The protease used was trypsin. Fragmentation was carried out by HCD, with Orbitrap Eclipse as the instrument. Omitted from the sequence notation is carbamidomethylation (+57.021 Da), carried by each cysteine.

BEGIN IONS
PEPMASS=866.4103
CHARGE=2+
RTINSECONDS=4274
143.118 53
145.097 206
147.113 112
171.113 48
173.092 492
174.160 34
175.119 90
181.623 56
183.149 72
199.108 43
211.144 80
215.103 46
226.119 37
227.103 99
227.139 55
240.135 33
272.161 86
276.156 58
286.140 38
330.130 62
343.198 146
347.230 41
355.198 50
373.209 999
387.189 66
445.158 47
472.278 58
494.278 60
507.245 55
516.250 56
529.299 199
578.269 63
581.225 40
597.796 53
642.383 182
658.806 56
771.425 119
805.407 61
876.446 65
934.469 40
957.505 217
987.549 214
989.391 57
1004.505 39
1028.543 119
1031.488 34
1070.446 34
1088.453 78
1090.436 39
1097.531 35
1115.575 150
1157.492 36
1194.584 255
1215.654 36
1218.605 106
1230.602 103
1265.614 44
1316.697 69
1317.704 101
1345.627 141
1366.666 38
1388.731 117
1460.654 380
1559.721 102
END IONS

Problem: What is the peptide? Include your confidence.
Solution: TAVDDDSAWELGVPEK (confident, 99%)

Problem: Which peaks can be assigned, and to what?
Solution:
y1	147.113
y2	276.156
y3	373.209
y4	472.278
y5	529.299
y6	642.383
y7	771.425
y8	957.505
y9	1028.543
y10	1115.575
y11	1230.602
y12	1345.627
y13	1460.654
y14	1559.721
b2	173.092
b3	272.161
b4	387.189
b10	1090.436
y3-H2O	355.198
a2	145.097
internal-PE-CO	199.108
internal-VD	215.103
internal-PE	227.103
internal-AVD	286.140
internal-VDD	330.130
internal-VDDD	445.158
Probable second peptide in the scan: GIYKDDIAQVDYVEPSQNTISLK/3 at m/z 866.11, with b2 171.113, y3 347.230, b7 805.407, b8 876.446, y9 987.549, b9 1004.505, y11 1215.654, b11 1218.605